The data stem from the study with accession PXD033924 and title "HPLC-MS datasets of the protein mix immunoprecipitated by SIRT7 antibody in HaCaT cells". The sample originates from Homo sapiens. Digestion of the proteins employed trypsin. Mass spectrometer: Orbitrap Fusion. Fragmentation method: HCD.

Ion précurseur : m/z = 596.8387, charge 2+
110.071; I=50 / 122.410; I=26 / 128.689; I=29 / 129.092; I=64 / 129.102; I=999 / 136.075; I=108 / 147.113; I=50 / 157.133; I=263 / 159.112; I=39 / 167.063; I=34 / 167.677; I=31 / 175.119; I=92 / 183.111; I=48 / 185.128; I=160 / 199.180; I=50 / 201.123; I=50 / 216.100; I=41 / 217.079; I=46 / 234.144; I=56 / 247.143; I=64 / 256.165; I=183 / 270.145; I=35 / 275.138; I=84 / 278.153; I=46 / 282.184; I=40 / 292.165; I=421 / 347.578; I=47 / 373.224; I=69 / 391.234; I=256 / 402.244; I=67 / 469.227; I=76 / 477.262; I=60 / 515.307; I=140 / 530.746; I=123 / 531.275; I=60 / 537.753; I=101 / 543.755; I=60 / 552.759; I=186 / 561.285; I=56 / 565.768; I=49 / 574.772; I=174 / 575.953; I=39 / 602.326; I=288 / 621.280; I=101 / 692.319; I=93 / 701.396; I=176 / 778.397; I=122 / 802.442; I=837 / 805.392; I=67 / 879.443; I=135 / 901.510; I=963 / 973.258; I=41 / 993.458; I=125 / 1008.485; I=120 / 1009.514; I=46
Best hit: YKVTVAEVQR, 0.99
Elemental formula: C53H89N15O16; Theoretical neutral mass: 1191.6612 Da; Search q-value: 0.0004; Precursor neutral mass: 1191.663 Da; Order not shown by the fragments: A6-E7, V8-Q9
What each peak is: 136.08 (Y immonium), 175.12 (y_1), 183.11 (internal VT-18), 201.12 (internal VT), 275.14 (b_2-17), 292.17 (b_2), 373.22 (b_3-18), 391.23 (b_3), 402.24 (y_3), 515.31 (y_9^2+), 602.33 (y_5), 701.40 (y_6), 802.44 (y_7), 901.51 (y_8)